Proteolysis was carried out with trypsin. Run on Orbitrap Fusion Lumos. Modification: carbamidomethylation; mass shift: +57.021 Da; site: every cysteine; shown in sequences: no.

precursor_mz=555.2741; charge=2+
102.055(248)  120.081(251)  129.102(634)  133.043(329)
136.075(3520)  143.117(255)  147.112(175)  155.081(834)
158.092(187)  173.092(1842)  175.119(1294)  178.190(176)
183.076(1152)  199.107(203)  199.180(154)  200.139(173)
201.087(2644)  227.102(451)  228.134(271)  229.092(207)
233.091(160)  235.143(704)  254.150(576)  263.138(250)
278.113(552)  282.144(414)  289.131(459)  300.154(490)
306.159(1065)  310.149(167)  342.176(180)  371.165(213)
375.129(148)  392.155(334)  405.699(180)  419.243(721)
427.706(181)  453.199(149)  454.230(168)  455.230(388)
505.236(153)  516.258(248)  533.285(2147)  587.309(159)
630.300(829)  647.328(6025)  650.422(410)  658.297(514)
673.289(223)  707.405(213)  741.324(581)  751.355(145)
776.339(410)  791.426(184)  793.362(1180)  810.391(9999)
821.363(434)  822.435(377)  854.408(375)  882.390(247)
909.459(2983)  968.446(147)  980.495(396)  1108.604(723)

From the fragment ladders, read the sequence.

The precursor ion (m/z 555.2741, charge 2+) has a neutral mass of 1108.534 Da.

y series | from C-terminus | start H2O + H+ (19.018):
y1 175.119: +156.101 = R
y2 306.159: +131.040 = M
y3 419.243: +113.084 = L/I
y4 533.285: +114.042 = N
y5 647.328: +114.043 = N
y6 810.391: +163.063 = Y
y7 909.459: +99.068 = V
y8 980.495: +71.036 = A
Remaining mass between the last y ion and MH+: 129.05 = E

b ladder, read from the N-terminal end, beginning with a proton (1.007):
b2 201.087: +200.080 = maybe A + E; order not shown
b3 300.154: +99.067 = V

EAVYNNIMR, calculated mass 1108.534 Da, is the peptide that was matched. These steps cannot tell L from I.

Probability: 99%
Annotation: 810.391 y(6), 647.328 y(5), 136.075 imm Y, 909.459 y(7), 201.087 b(2), 533.285 y(4), 173.092 a(2), 175.119 y(1), 793.362 y(6)-NH3, 183.076 b(2)-H2O, 306.159 y(2), 630.300 y(5)-NH3, 419.243 y(3), 235.143 internal-VY-CO, 278.113 internal-YN, 300.154 b(3), 289.131 y(2)-NH3, 282.144 b(3)-H2O, 980.495 y(8), 455.230 y(7)^2, 392.155 internal-YNN, 228.134 internal-NI, 263.138 internal-VY, 102.055 a(1), 516.258 y(4)-NH3, 673.289 b(6)-H2O, 229.092 internal-NN, 158.092 y(1)-NH3, 405.699 y(6)^2, 342.176 internal-NNI, 200.139 internal-NI-CO, 505.236 internal-YNNI